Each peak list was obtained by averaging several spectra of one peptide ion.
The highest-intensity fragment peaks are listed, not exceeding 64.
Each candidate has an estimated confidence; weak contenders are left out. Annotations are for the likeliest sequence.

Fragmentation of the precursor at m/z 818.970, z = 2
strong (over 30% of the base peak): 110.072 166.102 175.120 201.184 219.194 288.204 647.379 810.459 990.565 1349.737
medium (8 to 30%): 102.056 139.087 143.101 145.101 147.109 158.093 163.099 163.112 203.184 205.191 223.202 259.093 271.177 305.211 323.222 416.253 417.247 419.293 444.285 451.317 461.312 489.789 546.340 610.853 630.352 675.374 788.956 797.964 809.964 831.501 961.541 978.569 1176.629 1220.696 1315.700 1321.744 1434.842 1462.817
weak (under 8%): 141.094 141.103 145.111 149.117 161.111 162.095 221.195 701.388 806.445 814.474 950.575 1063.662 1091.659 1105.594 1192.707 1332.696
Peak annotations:
- immonium E, 102.06
- y1-NH3, 158.09
- y1, 175.12
- EE internal, 259.09
- y2-NH3, 271.18
- y2, 288.20
- tag ion, 305.21
- b5^2, 416.25
- y3, 417.25
- b1, 461.31
- b6^2, 489.79
- b8^2, 610.85
- b3-NH3, 630.35
- b3, 647.38
- b9^2, 675.37
- b4-NH3, 701.39
- y6, 806.45
- precursor-H2O^2, 809.96
- precursor-NH3^2, 810.46
- b5-NH3, 814.47
- b5, 831.50
- a6, 950.58
- b6-NH3, 961.54
- b6, 978.57
- y8, 990.57
- a7, 1063.66
- b7, 1091.66
- y9, 1105.59
- y10, 1176.63
- a8, 1192.71
- b8, 1220.70
- a9, 1321.74
- b9, 1349.74
- a10, 1434.84
- b10, 1462.82
Suggested sequence: [iTRAQ8plex]-RADAIFIEELR (prob. 0.99)
Calculated mass: 1635.9251 Da | Share of listed intensity explained: 66% | Protein's organism: Escherichia coli | Residues whose order the peaks leave open: A4-I5

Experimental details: Material from Escherichia coli was analysed. Fragmented using HCD.